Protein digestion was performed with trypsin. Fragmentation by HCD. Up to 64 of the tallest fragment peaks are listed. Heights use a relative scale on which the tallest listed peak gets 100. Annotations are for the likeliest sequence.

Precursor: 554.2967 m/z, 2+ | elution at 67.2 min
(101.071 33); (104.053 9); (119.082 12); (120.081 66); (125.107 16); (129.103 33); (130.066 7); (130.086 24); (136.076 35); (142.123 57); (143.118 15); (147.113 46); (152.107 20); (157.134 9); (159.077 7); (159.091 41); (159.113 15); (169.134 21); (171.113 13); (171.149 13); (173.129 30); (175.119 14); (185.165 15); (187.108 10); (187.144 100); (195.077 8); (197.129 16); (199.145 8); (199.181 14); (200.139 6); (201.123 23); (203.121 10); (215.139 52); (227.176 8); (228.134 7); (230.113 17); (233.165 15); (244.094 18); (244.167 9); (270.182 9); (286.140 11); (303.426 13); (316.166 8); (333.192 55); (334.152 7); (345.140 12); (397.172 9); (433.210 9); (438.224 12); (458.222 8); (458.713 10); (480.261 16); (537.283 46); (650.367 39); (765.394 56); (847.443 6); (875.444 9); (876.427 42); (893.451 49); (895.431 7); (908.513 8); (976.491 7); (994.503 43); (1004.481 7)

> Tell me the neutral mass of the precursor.
1106.579 Da, where the mass equals 2 times (m/z − 1.00728).

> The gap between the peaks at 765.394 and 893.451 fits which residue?
Delta = 128.057; match: glutamine (Q) (residue mass 128.059).

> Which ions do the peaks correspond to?
147.113 -> y1 | 333.192 -> y2 | 480.261 -> y3 | 537.283 -> y4 | 650.367 -> y5 | 765.394 -> y6 | 893.451 -> y7 | 994.503 -> y8 | 215.139 -> b2 | 458.222 -> b4 | 129.103 -> y1-H2O | 130.086 -> y1-NH3 | 316.166 -> y2-NH3 | 875.444 -> y7-H2O | 876.427 -> y7-NH3 | 438.224 -> y7-H2O++ | 976.491 -> y8-H2O | 197.129 -> b2-H2O | 187.144 -> a2 | 143.118 -> int. LG-CO | 171.113 -> int. LG | 230.113 -> int. TQ | 244.094 -> int. QD | 286.140 -> int. DLG | 345.140 -> int. TQD | 433.210 -> int. DLGF | 101.071 -> Imm-Q | 120.081 -> Imm-F | 159.091 -> Imm-W

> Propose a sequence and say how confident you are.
{"LTQDLGFWK": 0.99}

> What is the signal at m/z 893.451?
At m/z 893.451 the ion is y7, which denotes the last 7 residues (QDLGFWK), charge 1+.

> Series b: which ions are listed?
b2 and b4.

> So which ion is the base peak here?
mz=187.144; ion=a2; description=the first 2 residues (LT), charge 1+, minus CO

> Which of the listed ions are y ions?
y1, y2, y3, y4, y5, y6, y7 and y8.